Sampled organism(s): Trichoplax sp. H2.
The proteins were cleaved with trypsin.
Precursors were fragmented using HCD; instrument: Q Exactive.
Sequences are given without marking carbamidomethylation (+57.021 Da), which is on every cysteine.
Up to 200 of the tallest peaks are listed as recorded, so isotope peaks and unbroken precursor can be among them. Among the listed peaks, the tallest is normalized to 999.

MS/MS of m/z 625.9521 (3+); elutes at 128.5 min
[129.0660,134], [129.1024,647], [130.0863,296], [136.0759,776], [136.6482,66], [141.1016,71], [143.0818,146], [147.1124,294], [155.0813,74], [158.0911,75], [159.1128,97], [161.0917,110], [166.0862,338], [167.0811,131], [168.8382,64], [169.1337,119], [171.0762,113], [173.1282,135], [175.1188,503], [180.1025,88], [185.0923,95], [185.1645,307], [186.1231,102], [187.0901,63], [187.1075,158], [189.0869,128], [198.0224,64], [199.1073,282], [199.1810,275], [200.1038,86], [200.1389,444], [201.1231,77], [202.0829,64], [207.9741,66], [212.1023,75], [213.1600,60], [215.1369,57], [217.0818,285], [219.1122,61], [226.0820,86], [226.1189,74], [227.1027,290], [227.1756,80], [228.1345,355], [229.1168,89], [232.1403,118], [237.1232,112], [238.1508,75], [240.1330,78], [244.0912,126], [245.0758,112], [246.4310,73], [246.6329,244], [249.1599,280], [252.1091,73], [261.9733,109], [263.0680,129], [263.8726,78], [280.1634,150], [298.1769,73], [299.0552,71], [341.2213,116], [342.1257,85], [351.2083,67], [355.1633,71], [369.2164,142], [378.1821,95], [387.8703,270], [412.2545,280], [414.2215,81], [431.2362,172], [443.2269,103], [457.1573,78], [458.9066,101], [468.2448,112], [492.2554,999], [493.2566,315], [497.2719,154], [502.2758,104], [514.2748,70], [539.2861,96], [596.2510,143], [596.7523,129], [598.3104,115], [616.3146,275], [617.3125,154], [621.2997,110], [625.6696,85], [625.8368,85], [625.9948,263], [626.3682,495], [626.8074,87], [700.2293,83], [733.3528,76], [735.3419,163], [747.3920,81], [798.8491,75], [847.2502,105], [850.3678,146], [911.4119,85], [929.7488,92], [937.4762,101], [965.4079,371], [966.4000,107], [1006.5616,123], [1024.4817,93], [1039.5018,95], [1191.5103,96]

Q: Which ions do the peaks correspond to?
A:
y1 175.1188
y2 232.1403
y4 492.2554
y4++ 246.6329
y5 621.2997
y6 735.3419
y7 850.3678
y10++ 596.2510
b2 189.0869
y1-NH3 158.0911
b2-H2O 171.0762
b4-H2O 355.1633
b5-H2O 468.2448
b6-H2O 539.2861
a2 161.0917
internal PSL-H2O 280.1634
internal PSL 298.1769
internal PEDD 457.1573
internal PSLAQ 497.2719
imm(Y) 136.0759
y4 isotope 493.2566
y10++ isotope 596.7523

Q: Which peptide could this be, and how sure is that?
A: STPSLAQPEDDNEPYGR (99%)

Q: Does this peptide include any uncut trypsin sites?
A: There are none.

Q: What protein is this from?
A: SH3 domain-containing protein (TRIADDRAFT_55897, B3RW62, Trichoplax adhaerens), residues 697 to 713.